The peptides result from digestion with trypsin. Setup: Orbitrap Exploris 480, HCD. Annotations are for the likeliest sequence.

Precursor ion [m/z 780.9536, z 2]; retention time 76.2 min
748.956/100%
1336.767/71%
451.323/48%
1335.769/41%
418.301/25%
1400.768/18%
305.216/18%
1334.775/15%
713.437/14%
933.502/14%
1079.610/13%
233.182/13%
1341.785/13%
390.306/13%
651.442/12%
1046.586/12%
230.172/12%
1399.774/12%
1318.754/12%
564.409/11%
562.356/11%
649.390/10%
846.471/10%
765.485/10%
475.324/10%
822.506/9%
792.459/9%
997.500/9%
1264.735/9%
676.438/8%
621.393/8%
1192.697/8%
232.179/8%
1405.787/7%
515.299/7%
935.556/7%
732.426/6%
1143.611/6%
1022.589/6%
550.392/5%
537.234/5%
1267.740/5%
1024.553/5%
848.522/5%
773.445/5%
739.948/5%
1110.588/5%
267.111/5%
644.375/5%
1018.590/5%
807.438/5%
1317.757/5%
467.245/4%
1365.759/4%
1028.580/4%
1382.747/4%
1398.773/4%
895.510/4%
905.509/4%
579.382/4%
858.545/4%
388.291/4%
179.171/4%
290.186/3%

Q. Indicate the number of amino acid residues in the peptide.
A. Its length is 9 residues.

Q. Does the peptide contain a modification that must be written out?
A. Yes. Modification entry: a TMTpro tag on the N-terminus, oxidation on M5 and a TMTpro tag on K9.

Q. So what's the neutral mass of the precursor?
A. Multiplying (m/z − 1.00728) by 2 gives a neutral mass of 1559.893 Da.

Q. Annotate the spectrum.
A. 451.323 -> y1 +K(+304.21), 564.409 -> y2 +I, 651.442 -> y3 +S, 765.485 -> y4 +N, 1143.611 -> y8, 418.301 -> b1 +(+304.21)-L, 475.324 -> b2 +G, 562.356 -> b3 +S, 649.390 -> b4 +S, 997.500 -> b7 +M(+15.99)NS, 1110.588 -> b8 +I, 848.522 -> y5-CH4SO, 935.556 -> y6-CH4SO, 1022.589 -> y7-CH4SO, 1079.610 -> y8-CH4SO, 732.426 -> b5-CH4SO, 846.471 -> b6-CH4SO, 933.502 -> b7-CH4SO, 1046.586 -> b8-CH4SO, 390.306 -> a1, 621.393 -> a4, 748.956 -> p-CH4SO++, 305.216 -> intact tag

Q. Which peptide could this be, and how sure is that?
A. (+304.21)-LGSSM(+15.99)NSIK(+304.21) (confidence 99%)

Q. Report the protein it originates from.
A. ERC protein 2 (Erc2, Q6PH08), residues 175 to 183.